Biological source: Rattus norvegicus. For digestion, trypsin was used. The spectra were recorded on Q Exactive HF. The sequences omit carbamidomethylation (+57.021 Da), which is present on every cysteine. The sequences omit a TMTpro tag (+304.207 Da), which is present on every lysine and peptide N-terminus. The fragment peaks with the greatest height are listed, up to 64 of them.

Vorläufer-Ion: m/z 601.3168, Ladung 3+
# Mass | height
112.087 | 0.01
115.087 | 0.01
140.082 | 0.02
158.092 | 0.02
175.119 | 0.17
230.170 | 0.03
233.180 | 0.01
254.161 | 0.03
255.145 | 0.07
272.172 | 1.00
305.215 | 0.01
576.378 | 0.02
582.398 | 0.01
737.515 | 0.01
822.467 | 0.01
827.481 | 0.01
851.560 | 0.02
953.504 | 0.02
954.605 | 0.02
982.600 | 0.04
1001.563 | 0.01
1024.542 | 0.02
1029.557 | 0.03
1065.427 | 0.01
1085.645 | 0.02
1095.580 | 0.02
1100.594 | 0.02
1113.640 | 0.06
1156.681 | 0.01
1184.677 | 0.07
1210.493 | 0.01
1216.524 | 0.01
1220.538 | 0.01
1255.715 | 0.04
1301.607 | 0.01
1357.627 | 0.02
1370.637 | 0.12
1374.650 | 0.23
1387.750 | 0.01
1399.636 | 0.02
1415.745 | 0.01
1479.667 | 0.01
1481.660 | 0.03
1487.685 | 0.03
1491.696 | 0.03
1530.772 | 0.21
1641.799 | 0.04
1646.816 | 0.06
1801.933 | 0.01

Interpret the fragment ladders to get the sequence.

Precursor neutral mass is 1800.929 Da (m/z 601.3168, charge state 3+).

Stepping through the y ions from the C-terminus, beginning from water plus a proton (19.018):
y1 175.119: +156.101 = R
y2 272.172: +97.053 = P
y? 1065.427: +793.255 = a gap that this step does not resolve
Gap from the last y ion to MH+: 736.51 = K(+304.21) with the terminal +304.21

b series read N-terminus first; origin at a proton (1.007):
b1 737.515: +736.508 = K(+304.21) with the terminal +304.21
b2 851.560: +114.045 = N
b3 982.600: +131.040 = M
b4 1113.640: +131.040 = M
b5 1184.677: +71.037 = A
b6 1255.715: +71.038 = A
b7 1415.745: +160.030 = C(+57.02)
b8 1530.772: +115.027 = D
From the end of the b ladder to the whole peptide (MH+, less water): 253.15 = perhaps P + R (order unknown)

The matched peptide is KNMMAACDPR, calculated mass 1800.929 Da.

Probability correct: 99%
Assigned peaks:
| m/z | ion |
|---|---|
| 272.17 | y2+ |
| 1530.77 | b8+ |
| 175.12 | y1+ |
| 255.15 | y2-NH3+ |
| 1184.68 | b5+ |
| 1113.64 | b4+ |
| 982.60 | b3+ |
| 1255.72 | b6+ |
| 254.16 | y2-H2O+ |
| 851.56 | b2+ |
| 1085.65 | a4+ |
| 954.61 | a3+ |
| 158.09 | y1-NH3+ |
| 1801.93 | parent+ |
| 737.52 | b1+ |
| 112.09 | immonium R-NH3 |
| 1387.75 | a7+ |
| 1415.75 | b7+ |
| 1065.43 | y9+ |
| 305.22 | whole tag |
| 1156.68 | a5+ |